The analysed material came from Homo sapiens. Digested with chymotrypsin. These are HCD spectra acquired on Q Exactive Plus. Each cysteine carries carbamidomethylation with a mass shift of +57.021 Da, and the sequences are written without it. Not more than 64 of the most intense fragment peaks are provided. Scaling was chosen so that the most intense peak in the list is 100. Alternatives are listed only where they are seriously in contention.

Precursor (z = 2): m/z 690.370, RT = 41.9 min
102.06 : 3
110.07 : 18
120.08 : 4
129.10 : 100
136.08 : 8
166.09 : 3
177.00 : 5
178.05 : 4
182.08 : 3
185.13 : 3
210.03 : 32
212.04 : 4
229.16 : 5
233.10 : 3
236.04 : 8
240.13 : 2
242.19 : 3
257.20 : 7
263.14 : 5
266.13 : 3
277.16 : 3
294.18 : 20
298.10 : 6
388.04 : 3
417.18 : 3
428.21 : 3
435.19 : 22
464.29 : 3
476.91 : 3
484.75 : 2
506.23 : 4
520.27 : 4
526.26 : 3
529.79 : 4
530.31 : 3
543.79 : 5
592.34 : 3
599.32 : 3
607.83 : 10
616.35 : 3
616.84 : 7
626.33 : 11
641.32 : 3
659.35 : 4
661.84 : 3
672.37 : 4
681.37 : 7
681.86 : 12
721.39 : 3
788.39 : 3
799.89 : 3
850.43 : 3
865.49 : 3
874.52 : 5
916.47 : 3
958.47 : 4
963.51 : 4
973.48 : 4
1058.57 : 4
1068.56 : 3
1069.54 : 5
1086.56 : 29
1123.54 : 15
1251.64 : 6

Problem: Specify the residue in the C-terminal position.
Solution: Phenylalanine [F].

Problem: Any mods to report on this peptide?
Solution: None to report.

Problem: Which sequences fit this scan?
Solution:
  KKCLEEQGLKF	99%

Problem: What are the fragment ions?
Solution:
b9: 1086.56
y2: 294.18
y9: 1123.54
precursor-NH3++: 681.86
y10++: 626.33
b10++: 607.83
precursor-H2O++: 681.37
b2: 257.20
y10: 1251.64
b9-NH3: 1069.54
b9++: 543.79
a9: 1058.57
Imm-F: 120.08
y8: 963.51
b8: 973.48
b5: 659.35
y4: 464.29
y7: 850.43
y1: 166.09
y6: 721.39
y5: 592.34
Imm-E: 102.06
b4: 530.31
b10-NH3++: 599.32
b9-H2O: 1068.56
y2-NH3: 277.16
internal-EQGL: 428.21
b6: 788.39

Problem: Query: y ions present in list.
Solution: y1, y2, y4, y5, y6, y7, y8, y9 and y10.